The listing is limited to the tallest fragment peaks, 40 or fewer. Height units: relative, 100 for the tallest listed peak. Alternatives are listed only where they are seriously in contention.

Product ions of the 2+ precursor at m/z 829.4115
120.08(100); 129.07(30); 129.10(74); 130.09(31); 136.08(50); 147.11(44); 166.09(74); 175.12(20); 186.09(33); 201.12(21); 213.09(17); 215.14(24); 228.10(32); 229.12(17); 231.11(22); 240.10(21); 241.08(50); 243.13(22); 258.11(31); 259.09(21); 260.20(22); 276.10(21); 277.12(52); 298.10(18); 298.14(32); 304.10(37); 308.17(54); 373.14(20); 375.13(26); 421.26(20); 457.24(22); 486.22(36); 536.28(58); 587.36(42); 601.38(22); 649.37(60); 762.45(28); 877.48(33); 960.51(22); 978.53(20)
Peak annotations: 120.08 -> Imm-F, 166.09 -> y1, 277.12 -> y2-H2O, 308.17 -> b3, 421.26 -> b4, 536.28 -> b5, 649.37 -> b6, 762.45 -> b7, 877.48 -> b8, 960.51 -> b9-H2O, 978.53 -> b9
Candidate: VAHLDILDTAGQEEF
Match confidence: confident, 99%
Modifications: none
Molecular formula: C73H112N18O26
Share of listed intensity explained: 38%
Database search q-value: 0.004

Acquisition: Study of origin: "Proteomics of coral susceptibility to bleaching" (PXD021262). Experimental condition: organism: Montipora capitata; material: coral tissue and skeletal matrix. Enzyme: trypsin. These are HCD spectra acquired on Q Exactive.